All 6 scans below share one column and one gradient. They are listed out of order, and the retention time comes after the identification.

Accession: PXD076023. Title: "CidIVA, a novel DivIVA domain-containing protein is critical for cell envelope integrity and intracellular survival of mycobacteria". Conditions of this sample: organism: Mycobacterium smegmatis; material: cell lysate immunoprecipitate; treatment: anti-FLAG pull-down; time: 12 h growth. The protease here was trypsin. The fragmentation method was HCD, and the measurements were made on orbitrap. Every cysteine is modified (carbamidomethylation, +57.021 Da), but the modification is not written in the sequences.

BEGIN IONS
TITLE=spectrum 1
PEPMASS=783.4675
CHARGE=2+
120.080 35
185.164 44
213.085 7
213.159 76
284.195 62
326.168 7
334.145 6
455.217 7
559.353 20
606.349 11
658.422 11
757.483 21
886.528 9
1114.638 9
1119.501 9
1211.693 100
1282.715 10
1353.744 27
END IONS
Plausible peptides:
- VLAAPDLEVVALLSR	99%
Fragment matches: 559.353 -> y5, 658.422 -> y6, 757.483 -> y7, 886.528 -> y8, 1114.638 -> y10, 1211.693 -> y11, 606.349 -> y11++, 213.159 -> b2, 284.195 -> b3, 185.164 -> a2, 213.085 -> int PD, 326.168 -> int PDL
RT (min): 104.0

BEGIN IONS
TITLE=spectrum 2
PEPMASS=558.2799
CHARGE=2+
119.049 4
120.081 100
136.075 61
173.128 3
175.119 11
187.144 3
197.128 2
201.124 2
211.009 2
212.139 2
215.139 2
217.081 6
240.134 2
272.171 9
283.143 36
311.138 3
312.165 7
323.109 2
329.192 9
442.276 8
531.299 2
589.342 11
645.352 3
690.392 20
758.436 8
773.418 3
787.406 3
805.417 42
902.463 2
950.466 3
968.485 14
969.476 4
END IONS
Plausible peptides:
- FYDTFIGPR	99%
Fragment matches: 175.119 -> y1, 272.171 -> y2, 329.192 -> y3, 442.276 -> y4, 589.342 -> y5, 690.392 -> y6, 805.417 -> y7, 968.485 -> y8, 311.138 -> b2, 312.165 -> y3-NH3, 787.406 -> y7-H2O, 950.466 -> y8-H2O, 283.143 -> a2, 217.081 -> int DT, 120.081 -> F immonium, 136.075 -> Y immonium
RT (min): 68.7

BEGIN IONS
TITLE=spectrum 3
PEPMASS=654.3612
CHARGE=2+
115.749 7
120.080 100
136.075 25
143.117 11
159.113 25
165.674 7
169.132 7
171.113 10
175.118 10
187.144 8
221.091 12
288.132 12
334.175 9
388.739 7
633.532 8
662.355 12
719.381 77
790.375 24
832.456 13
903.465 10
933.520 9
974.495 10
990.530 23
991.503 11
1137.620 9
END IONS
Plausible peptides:
- GLFGTIGPYNLR	99%
Fragment matches: 175.118 -> y1, 662.355 -> y5, 719.381 -> y6, 832.456 -> y7, 933.520 -> y8, 990.530 -> y9, 1137.620 -> y10, 171.113 -> b2, 143.117 -> a2, 120.080 -> F immonium, 136.075 -> Y immonium
RT (min): 87.4

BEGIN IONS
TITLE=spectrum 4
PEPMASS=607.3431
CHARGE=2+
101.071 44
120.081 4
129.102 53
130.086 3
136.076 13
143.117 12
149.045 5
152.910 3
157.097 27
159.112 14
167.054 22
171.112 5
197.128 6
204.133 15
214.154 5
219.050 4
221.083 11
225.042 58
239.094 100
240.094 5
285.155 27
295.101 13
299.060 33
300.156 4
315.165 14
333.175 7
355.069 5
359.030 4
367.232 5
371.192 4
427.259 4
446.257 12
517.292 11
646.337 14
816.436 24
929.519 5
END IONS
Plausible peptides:
- GVQLGIEALEGK	99%
Fragment matches: 204.133 -> y2, 333.175 -> y3, 446.257 -> y4, 517.292 -> y5, 646.337 -> y6, 816.436 -> y8, 929.519 -> y9, 157.097 -> b2, 285.155 -> b3, 130.086 -> y1-NH3, 315.165 -> y3-H2O, 129.102 -> a2, 300.156 -> int GIE, 371.192 -> int GIEA, 101.071 -> Q immonium
RT (min): 73.0

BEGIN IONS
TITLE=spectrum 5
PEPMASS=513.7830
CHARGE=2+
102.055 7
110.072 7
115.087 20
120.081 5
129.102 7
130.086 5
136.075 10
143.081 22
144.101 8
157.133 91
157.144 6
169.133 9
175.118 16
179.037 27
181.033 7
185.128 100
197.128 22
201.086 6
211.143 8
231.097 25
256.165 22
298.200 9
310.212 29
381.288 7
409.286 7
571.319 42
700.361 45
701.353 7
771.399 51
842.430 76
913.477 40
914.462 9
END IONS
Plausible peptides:
- LAAAEARLPD	99%
Fragment matches: 231.097 -> y2, 571.319 -> y5, 700.361 -> y6, 771.399 -> y7, 842.430 -> y8, 913.477 -> y9, 185.128 -> b2, 256.165 -> b3, 157.133 -> a2, 115.087 -> int AA-CO, 143.081 -> int AA, 201.086 -> int AE, 211.143 -> int LP, 102.055 -> E immonium
RT (min): 41.8

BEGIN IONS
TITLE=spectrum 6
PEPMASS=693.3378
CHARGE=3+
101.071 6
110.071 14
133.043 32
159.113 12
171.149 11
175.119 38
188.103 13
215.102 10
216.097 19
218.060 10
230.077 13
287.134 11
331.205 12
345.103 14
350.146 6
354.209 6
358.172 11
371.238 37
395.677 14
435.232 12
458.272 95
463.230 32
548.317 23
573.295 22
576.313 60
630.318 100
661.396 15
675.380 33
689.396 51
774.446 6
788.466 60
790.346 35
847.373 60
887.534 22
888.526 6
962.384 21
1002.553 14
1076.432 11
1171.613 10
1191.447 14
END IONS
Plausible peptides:
- LPDHLIVVDNDGCGDSPVR	99%
Fragment matches: 175.119 -> y1, 371.238 -> y3, 458.272 -> y4, 573.295 -> y5, 630.318 -> y6, 790.346 -> y7, 395.677 -> y7++, 847.373 -> y8, 962.384 -> y9, 1076.432 -> y10, 1191.447 -> y11, 463.230 -> b4, 576.313 -> b5, 689.396 -> b6, 788.466 -> b7, 887.534 -> b8, 1002.553 -> b9, 354.209 -> y3-NH3, 435.232 -> a4, 548.317 -> a5, 661.396 -> a6, 215.102 -> int VD, 218.060 -> int GC, 230.077 -> int DN, 345.103 -> int DND, 350.146 -> int PDH, 675.380 -> int PDHLIV, 110.071 -> H immonium, 133.043 -> C(cam) immonium
RT (min): 65.9